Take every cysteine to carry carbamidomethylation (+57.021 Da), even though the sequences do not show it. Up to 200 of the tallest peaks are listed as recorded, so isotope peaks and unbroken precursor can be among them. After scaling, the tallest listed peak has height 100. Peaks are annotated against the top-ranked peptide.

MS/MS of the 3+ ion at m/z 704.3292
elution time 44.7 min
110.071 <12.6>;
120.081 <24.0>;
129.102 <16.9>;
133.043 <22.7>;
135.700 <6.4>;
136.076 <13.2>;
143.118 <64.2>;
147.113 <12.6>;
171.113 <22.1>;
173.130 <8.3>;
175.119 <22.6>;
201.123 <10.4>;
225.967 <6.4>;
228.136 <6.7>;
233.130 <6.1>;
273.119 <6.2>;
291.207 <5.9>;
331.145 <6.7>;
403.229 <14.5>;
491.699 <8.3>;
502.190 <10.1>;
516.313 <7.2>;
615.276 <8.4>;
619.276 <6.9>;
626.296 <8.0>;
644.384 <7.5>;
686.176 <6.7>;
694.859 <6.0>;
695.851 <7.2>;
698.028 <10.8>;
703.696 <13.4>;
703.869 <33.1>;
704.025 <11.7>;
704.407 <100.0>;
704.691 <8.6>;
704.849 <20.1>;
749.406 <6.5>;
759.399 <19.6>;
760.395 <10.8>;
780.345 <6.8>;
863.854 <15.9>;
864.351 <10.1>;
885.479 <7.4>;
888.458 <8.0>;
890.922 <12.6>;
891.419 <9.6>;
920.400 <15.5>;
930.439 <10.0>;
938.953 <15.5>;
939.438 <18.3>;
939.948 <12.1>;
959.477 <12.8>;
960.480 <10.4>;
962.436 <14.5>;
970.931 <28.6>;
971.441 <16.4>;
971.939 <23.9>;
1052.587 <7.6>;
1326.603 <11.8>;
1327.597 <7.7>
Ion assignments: 110.071 immonium H; 120.081 immonium F; 133.043 immonium C(cam); 136.076 immonium Y; 143.118 a2; 171.113 b2; 175.119 y1; 273.119 y2-NH3; 331.145 b3; 403.229 y3; 502.190 internal CGFH; 516.313 y4; 626.296 y10-H2O++; 759.399 y6; 760.395 y6 13C; 890.922 y15++; 891.419 y15++ 13C; 959.477 y8; 960.480 y8 13C; 962.436 y16-NH3++; 970.931 y16++; 971.441 y16++ 13C; 971.939 y16++ 13C2; 1326.603 y11; 1327.597 y11 13C
Match: AVCGFHLGYM(+15.99)AEDQLIDR, 0.99
PTMs: oxidation on M10
Elemental formula: C91H139N25O29S2
Intensity explained: 47%
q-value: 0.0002
Observed mass: 2109.966 Da
Stretches of unproven order: A1-V2, G4-L7, G8-M10, A11-E12, D13-Q14, I16-D17

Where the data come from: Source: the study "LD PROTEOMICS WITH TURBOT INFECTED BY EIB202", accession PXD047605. Organism of origin: Scophthalmus maximus. Experimental condition: material: liver lipid droplets; time: 48 hours post-injection; treatment: PBS injection (control). Protease used: trypsin. These are HCD spectra acquired on Q Exactive HF.